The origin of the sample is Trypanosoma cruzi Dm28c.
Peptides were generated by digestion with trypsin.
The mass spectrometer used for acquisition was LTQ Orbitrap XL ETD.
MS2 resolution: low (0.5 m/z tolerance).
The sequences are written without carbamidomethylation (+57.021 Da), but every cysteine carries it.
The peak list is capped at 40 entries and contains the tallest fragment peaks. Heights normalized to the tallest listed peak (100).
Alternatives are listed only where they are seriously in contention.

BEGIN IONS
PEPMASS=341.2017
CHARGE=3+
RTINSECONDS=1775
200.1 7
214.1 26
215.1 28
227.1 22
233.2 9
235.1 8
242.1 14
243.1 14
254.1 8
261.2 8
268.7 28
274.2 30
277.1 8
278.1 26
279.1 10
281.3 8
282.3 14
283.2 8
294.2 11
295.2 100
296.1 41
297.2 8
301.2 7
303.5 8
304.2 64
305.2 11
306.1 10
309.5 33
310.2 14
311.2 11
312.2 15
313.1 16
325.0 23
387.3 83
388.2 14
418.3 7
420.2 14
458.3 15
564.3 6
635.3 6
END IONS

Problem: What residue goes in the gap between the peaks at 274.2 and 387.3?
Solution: Observed 113.1, residue mass 113.1, matched to leucine or isoleucine (L/I).

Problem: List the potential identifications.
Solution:
1) AQHNLAIVR 0.90

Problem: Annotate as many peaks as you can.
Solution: 200.1 (b2), 274.2 (y2), 387.3 (y3), 388.2 (y3 M+1), 458.3 (y4), 564.3 (b5), 635.3 (b6)

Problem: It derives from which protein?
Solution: CCR4-NOT transcription complex subunit 10 (TCDM_03446, V5BT61), residues 39 to 47.